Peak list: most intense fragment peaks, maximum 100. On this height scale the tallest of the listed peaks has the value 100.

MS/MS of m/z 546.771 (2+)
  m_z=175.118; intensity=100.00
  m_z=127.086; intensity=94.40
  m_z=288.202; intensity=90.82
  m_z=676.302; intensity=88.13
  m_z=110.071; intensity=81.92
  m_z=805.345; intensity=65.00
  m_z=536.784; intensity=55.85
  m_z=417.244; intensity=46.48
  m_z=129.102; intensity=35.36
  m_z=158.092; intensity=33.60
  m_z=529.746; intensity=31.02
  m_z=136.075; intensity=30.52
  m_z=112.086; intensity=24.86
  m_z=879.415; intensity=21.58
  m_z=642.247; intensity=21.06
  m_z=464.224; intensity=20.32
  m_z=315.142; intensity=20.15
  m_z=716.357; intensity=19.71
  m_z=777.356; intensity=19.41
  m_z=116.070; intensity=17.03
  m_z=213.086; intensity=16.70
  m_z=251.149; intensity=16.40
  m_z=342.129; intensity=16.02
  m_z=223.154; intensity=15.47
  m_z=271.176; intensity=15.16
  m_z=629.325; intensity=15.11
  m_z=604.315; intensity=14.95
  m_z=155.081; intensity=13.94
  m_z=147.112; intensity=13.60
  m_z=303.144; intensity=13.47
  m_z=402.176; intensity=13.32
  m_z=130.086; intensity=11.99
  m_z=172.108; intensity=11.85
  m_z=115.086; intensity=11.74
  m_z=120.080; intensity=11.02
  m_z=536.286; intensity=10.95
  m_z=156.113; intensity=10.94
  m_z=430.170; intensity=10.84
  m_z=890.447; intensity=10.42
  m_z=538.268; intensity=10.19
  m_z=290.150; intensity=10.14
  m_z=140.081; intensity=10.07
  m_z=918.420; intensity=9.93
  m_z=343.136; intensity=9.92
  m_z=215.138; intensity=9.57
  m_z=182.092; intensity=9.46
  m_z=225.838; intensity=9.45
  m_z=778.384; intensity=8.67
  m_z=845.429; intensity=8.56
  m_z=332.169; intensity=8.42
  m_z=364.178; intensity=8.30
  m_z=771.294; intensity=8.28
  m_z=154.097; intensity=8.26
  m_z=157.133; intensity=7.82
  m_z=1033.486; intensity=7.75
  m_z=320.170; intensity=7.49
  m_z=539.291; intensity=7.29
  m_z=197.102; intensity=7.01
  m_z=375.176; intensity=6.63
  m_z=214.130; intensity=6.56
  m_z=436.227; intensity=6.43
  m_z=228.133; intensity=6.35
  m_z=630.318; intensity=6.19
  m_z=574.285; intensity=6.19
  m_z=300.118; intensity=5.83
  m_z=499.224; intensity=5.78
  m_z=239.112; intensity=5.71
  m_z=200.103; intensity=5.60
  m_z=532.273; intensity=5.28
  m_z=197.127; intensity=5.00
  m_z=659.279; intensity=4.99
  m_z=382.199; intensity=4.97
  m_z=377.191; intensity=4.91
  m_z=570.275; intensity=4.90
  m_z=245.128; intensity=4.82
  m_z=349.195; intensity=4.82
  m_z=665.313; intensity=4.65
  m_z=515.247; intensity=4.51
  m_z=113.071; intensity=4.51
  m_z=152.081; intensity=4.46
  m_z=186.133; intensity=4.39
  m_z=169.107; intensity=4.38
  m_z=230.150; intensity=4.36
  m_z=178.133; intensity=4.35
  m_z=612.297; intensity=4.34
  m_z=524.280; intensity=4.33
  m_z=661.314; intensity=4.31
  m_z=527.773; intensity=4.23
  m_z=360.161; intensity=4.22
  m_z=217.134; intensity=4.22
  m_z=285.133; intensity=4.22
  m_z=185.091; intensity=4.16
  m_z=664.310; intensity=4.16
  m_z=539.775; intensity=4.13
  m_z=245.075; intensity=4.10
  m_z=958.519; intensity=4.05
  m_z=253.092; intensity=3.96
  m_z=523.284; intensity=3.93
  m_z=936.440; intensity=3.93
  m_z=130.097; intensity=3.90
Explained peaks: y1 +R 175.118 | y2 +L 288.202 | y3 +E 417.244 | y4 +D 532.273 | y5 +P 629.325 | y6 +S 716.357 | y7 +Y 879.415 | b1 +[+57.0215]-R 214.130 | b2 +Y 377.191 | b3 +S 464.224 | b5 +PD 676.302 | b6 +E 805.345 | b7 +L 918.420 | y1-NH3 158.092 | y2-NH3 271.176 | y4-NH3 515.247 | y5-NH3 612.297 | b2-NH3 360.161 | b5-NH3 659.279 | a1 186.133 | a2 349.195 | a3 436.227 | internal-SP 185.091 | internal-PD 213.086 | internal-DE 245.075 | internal-SPD 300.118 | internal-PDE 342.129 | immonium R-NH3 112.086 | immonium Y 136.075
Plausible peptides:
* [+57.0215]-RYSPDELR (0.90)
Mods: carbamidomethylation on the N-terminus; Molecular formula: C46H73N15O16; Calculated mass: 1091.5360 Da; Source protein: PHD finger protein 10 (PHF10, Q8WUB8); Precursor neutral mass: 1091.527 Da

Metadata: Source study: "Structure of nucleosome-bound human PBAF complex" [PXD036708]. The sample originates from Homo sapiens. Recorded for this sample: strain: Expi293F; material: purified recombinant PBAF complex bound to acetylated nucleosome; treatment: DSS cross-linking with ADP-BeF3. Digestion enzyme: trypsin. Instrument: Q Exactive, HCD.